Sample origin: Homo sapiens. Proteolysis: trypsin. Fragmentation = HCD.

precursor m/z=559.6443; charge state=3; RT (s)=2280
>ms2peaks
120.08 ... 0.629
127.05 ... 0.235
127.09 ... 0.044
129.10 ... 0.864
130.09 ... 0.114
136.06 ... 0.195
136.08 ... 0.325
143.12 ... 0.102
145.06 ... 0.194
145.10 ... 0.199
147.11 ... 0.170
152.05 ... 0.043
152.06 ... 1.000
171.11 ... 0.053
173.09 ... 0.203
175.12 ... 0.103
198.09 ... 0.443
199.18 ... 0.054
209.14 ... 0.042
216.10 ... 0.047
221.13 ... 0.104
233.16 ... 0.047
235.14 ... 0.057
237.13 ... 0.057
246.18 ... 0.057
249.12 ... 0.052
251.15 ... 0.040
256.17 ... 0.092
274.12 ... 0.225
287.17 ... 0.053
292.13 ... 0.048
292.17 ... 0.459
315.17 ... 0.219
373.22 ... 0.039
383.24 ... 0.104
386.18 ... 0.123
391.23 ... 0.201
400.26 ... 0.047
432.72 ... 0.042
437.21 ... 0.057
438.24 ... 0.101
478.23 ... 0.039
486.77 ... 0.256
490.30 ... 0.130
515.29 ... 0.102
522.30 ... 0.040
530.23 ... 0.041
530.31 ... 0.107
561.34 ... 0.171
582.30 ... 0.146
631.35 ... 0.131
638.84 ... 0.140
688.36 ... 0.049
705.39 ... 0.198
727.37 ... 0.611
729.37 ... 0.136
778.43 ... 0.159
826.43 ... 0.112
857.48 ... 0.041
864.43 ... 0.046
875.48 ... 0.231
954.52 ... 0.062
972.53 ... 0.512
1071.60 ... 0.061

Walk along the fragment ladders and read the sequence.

The precursor appears at m/z 559.6443 with charge 3+; its neutral mass is 1675.911 Da.

Series: y; read from: C-terminus; start: water plus a proton (19.018):
y1 147.11: +128.09 = K
y2 246.18: +99.07 = V
y3 383.24: +137.06 = H
y4 530.31: +147.07 = F
y5 631.35: +101.04 = T
y6 778.43: +147.08 = F
y7 875.48: +97.05 = P
y8 972.53: +97.05 = P
y9 1071.60: +99.07 = V
Step from the last y ion to MH+: 605.32 = a gap (residues unknown)

In the b series, reading runs from the N-terminus and begins at a proton (1.007):
b 145.06: +144.05 = a gap (could be G + S, in either order)
b 216.10: +71.04 = A
b 315.17: +99.07 = V
b 478.23: +163.06 = Y
b 705.39: +227.16 = a gap (could be K + V, in either order)

Given the precursor mass, the b ion at 478.23 and the y ion at 1071.60 break bonds that are 128.10 apart: K

Combined: <gap 144.05>AVYKVPPFTFHVK. These steps give only the mass of each gap.

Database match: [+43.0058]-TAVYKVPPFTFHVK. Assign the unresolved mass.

- [+43.0058]-T: calculated 144.053, observed 144.05
Total: 1675.909 Da calculated, 1675.911 Da from the precursor.

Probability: 0.99
Peak labels:
| m/z | ion |
|---|---|
| 147.11 | y1 |
| 246.18 | y2 |
| 383.24 | y3 |
| 530.31 | y4 |
| 631.35 | y5 |
| 778.43 | y6 |
| 875.48 | y7 |
| 438.24 | y7^2 |
| 972.53 | y8 |
| 486.77 | y8^2 |
| 1071.60 | y9 |
| 145.06 | b1 |
| 216.10 | b2 |
| 315.17 | b3 |
| 478.23 | b4 |
| 705.39 | b6 |
| 129.10 | y1-18 |
| 130.09 | y1-17 |
| 857.48 | y7-18 |
| 954.52 | y8-18 |
| 198.09 | b2-18 |
| 688.36 | b6-17 |
| 638.84 | b11-18^2 |
| 287.17 | a3 |
| 143.12 | int. AV-28 |
| 171.11 | int. AV |
| 209.14 | int. HV-28 |
| 221.13 | int. FT-28 |
| 237.13 | int. HV |
| 249.12 | int. FT |
| 292.17 | int. YK |
| 386.18 | int. TFH |
| 391.23 | int. VYK |
| 490.30 | int. VYKV |
| 729.37 | int. PFTFHV |
| 120.08 | imm(F) |
| 136.08 | imm(Y) |